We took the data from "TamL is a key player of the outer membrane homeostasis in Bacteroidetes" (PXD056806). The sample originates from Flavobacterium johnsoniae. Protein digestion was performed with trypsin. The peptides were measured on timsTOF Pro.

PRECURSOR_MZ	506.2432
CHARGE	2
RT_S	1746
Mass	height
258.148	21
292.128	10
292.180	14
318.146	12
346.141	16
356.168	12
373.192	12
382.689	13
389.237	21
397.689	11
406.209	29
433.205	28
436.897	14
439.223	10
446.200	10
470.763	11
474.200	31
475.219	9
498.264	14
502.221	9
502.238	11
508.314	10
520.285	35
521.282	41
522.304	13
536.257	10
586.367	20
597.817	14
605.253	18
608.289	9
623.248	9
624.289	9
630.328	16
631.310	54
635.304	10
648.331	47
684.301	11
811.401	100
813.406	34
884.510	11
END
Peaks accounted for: 258.148 -> y2-18; 292.128 -> int(YQ); 346.141 -> b3-18; 373.192 -> int(QML); 389.237 -> y3; 397.689 -> y6-17^2; 406.209 -> y6^2; 433.205 -> y7-17^2; 474.200 -> b4-18; 520.285 -> y4; 536.257 -> int(YQML); 623.248 -> b5; 630.328 -> y5-18; 631.310 -> y5-17; 648.331 -> y5; 811.401 -> y6
Putative peptide: EAYQMLEK (near certain)
Precursor error: -2.4 ppm; Cleavages seen: 4 of 7; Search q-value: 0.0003